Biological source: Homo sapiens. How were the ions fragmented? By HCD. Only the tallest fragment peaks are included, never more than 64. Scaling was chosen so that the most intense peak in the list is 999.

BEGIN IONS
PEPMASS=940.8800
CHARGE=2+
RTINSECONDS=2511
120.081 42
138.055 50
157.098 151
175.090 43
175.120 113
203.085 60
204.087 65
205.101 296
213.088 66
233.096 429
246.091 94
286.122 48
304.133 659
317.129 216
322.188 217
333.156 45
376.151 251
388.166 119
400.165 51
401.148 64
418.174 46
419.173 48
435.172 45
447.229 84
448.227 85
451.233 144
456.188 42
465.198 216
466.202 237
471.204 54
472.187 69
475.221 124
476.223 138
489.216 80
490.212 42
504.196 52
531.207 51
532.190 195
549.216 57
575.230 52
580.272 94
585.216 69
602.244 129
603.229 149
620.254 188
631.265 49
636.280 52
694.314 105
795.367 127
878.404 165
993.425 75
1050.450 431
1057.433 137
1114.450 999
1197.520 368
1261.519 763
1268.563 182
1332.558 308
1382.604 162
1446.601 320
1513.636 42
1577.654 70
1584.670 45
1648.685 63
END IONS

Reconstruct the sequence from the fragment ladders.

The neutral mass calculated from the precursor m/z 940.8800 and charge 2+ is 1879.745 Da.

y ladder, read from the C-terminal end, beginning with water plus a proton (19.018):
y1 175.120: +156.102 = R
y2 322.188: +147.068 = F
y3 451.233: +129.045 = E
y4 580.272: +129.039 = E
y5 694.314: +114.042 = N
y6 795.367: +101.053 = T
y8 1057.433: +262.066 = maybe D + M(+15.99), or M + M; order not shown
y9 1114.450: +57.017 = G
y10 1261.519: +147.069 = F
y11 1332.558: +71.039 = A
y12 1446.601: +114.043 = N
y13 1577.654: +131.053 = M
y14 1648.685: +71.031 = A
From the last y ion to the whole peptide (MH+): 232.07 = unidentified residues

In the b series, reading runs from the N-terminus and begins at a proton (1.007):
b2 233.096: +232.089 = maybe M + T; order not shown
b3 304.133: +71.037 = A
b4 435.172: +131.039 = M
b5 549.216: +114.044 = N
b6 620.254: +71.038 = A

These singly charged ions give only part of the sequence: (232.089 Da)AMNAFG(262.066 Da)TNEEFR.

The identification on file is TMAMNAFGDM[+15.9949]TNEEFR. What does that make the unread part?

- TM: calculated 232.088, observed 232.089
- DM[+15.9949]: calculated 262.062, observed 262.066
Peptide mass: 1879.754 Da (calculated).

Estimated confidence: 99%
Fragment annotation: 120.081 -> immonium F; 175.090 -> internal MA-CO; 175.120 -> y1; 203.085 -> internal MA; 205.101 -> a2; 233.096 -> b2; 246.091 -> internal MN; 286.122 -> b3-H2O; 304.133 -> b3; 317.129 -> internal AMN; 322.188 -> y2; 333.156 -> internal NAF; 388.166 -> internal AMNA; 435.172 -> b4; 451.233 -> y3; 531.207 -> b5-H2O; 532.190 -> b5-NH3; 549.216 -> b5; 580.272 -> y4; 602.244 -> b6-H2O; 603.229 -> b6-NH3; 620.254 -> b6; 631.265 -> y10²⁺; 694.314 -> y5; 795.367 -> y6; 878.404 -> y7-CH4SO; 993.425 -> y8-CH4SO; 1050.450 -> y9-CH4SO; 1057.433 -> y8; 1114.450 -> y9; 1197.520 -> y10-CH4SO; 1261.519 -> y10; 1268.563 -> y11-CH4SO; 1332.558 -> y11; 1382.604 -> y12-CH4SO; 1446.601 -> y12; 1513.636 -> y13-CH4SO; 1577.654 -> y13; 1584.670 -> y14-CH4SO; 1648.685 -> y14